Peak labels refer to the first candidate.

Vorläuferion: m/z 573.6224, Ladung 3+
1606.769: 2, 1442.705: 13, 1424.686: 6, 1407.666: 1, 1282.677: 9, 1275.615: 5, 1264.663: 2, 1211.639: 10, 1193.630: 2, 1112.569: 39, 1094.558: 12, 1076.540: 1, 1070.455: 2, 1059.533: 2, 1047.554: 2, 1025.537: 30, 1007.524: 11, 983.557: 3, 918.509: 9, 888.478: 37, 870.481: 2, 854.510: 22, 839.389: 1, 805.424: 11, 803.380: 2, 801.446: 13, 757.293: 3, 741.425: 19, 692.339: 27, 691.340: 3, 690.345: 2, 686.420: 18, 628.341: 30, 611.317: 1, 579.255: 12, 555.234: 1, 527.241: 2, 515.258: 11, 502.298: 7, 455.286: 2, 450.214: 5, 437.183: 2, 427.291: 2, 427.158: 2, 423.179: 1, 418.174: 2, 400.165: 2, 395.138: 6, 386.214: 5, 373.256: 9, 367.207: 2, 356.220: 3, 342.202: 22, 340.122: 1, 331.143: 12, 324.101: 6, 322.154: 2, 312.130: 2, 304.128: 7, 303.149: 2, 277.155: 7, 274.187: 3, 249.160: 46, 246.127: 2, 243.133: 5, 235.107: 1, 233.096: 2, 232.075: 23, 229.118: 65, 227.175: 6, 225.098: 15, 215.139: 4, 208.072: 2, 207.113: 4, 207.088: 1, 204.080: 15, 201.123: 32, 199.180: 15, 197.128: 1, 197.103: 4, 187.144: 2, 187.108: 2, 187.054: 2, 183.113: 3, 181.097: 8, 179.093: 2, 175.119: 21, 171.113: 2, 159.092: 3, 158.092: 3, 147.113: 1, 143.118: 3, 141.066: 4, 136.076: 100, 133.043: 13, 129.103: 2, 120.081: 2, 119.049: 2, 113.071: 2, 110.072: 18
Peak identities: 175.119 -> y1 +R; 274.187 -> y2 +V; 373.256 -> y3 +V; 502.298 -> y4 +E; 686.420 -> y6 +LA; 801.446 -> y7 +D; 888.478 -> y8 +S; 1025.537 -> y9 +H; 1112.569 -> y10 +S; 1211.639 -> y11 +V; 1282.677 -> y12 +A; 1442.705 -> y13 +C(cam); 277.155 -> b2 +LY; 437.183 -> b3 +C(cam); 158.092 -> y1-NH3; 1007.524 -> y9-H2O; 1094.558 -> y10-H2O; 1193.630 -> y11-H2O; 1264.663 -> y12-H2O; 1424.686 -> y13-H2O; 249.160 -> a2; 143.118 -> internal AV-CO; 171.113 -> internal AV; 187.108 -> internal VS; 197.103 -> internal SH-CO; 201.123 -> internal DL-CO; 204.080 -> internal C(cam)A-CO; 207.088 -> internal SH-H2O; 225.098 -> internal SH; 229.118 -> internal DL; 232.075 -> internal C(cam)A; 312.130 -> internal SHS; 324.101 -> internal YC(cam); 331.143 -> internal C(cam)AV; 340.122 -> internal HSD; 395.138 -> internal YC(cam)A; 418.174 -> internal C(cam)AVS; 427.158 -> internal SHSD; 110.072 -> immonium H; 133.043 -> immonium C(cam); 136.076 -> immonium Y
Peptide call: LYC(cam)AVSHSDLAEVVR
Assignment confidence: 99%
PTMs: carbamidomethylation on C3
Formula: C74H119N21O24S
Monoisotopic mass: 1717.8458 Da
Error: -0.2 ppm
Share of listed intensity explained: 67%
Backbone bonds with an ion: 12 of 14
Protein: Phospholipase ABHD3 (LOC118278286, A0A2H1WGG5)

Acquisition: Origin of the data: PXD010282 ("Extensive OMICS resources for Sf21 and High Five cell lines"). Species in the dataset: Spodoptera frugiperda and Trichoplusia ni. Sample conditions: strain: Sf21; material: cells; extract: tryptic peptides, high pH reversed-phase prefractionated; method: MaxQuant Andromeda peak list, HCD FTMS. The enzyme used for digestion was trypsin. Fragment m/z values are singly charged equivalents where a charge could be assigned, and as recorded otherwise.